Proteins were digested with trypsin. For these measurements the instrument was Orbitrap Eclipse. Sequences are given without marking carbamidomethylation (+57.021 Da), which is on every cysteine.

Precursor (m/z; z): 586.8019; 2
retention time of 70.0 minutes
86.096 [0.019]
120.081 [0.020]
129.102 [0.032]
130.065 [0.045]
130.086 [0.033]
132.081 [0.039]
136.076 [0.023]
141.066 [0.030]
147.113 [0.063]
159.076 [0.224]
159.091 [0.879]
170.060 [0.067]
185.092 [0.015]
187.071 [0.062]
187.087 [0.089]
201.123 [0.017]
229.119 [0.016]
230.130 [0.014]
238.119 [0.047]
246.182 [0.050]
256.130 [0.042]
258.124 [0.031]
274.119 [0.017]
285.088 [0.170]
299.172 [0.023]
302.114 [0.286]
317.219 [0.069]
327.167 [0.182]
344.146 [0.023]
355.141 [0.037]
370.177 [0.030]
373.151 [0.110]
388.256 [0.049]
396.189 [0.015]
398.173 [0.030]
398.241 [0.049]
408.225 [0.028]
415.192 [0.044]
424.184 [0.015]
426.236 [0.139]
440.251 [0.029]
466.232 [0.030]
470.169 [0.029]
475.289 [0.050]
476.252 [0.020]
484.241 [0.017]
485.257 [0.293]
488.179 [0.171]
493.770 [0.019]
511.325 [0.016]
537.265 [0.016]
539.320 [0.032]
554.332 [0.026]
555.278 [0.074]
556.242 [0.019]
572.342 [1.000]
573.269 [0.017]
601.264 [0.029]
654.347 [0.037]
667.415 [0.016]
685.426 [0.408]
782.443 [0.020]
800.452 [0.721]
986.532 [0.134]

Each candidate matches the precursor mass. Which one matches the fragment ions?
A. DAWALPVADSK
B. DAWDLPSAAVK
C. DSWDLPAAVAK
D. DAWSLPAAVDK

B, peptide DAWDLPSAAVK. b and y ions matched: 6 for A, 14 for B, 3 for C and 7 for D.

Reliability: very strong
Identified fragments: y6 (572.342); immonium W (159.091); y8 (800.452); y7 (685.426); y9-NH3^2 (485.257); internal-WD (302.114); a2 (159.076); internal-PSAA (327.167); b4 (488.179); internal-PSAAV (426.236); y9 (986.532); b3 (373.151); y3 (317.219); y1 (147.113); b2 (187.071); y2 (246.182); y5 (475.289); y4 (388.256); internal-PSA-H2O (238.119); internal-PSA (256.130); b3-H2O (355.141); y1-NH3 (130.086); y1-H2O (129.102); internal-AW (258.124); b5 (601.264); b4-H2O (470.169); y6-H2O (554.332); y8-H2O (782.443); y9^2 (493.770); immonium L/I (86.096); a5 (573.269); internal-DL-CO (201.123); internal-WD-CO (274.119); y7-H2O (667.415); internal-DL (229.119); internal-PS (185.092); internal-AW-CO (230.130)